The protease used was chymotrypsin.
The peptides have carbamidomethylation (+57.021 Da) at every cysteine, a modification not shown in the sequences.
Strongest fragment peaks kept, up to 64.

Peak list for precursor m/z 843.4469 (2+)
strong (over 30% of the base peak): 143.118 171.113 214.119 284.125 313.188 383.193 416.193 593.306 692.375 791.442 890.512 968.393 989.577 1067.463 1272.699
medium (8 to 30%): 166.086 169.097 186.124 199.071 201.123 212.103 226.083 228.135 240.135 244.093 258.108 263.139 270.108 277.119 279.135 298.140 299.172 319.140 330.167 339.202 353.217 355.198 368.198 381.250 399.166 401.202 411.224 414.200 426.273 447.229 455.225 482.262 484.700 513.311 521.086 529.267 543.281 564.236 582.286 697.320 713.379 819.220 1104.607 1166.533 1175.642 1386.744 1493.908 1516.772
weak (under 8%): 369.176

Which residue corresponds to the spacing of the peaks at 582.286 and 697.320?
Difference 115.034, in line with aspartate (D) (residue mass 115.027).

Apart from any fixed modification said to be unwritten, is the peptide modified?
No reportable modification.

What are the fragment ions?
a2+ at 143.118, b2+ at 171.113, y2+ at 279.135, int. PAD at 284.125, int. PADV at 383.193, b4+ at 414.200, int. PADVV at 482.262, b6+ at 582.286, y5+ at 593.306, y6+ at 692.375, b7+ at 697.320, y7+ at 791.442, y8+ at 890.512, y9+ at 989.577, y10+ at 1104.607, y11+ at 1175.642, y12+ at 1272.699, y13+ at 1386.744

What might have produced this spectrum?
AVENPADVVVVSARPY (prob. 0.99)

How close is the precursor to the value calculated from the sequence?
The calculated m/z equals 843.4465; accordingly, the error equals +0.5 ppm.

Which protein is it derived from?
Small ribosomal subunit protein uS2 (rps-0, P46769), residues 67 to 82.

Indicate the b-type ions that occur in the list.
b2, b4, b6 and b7.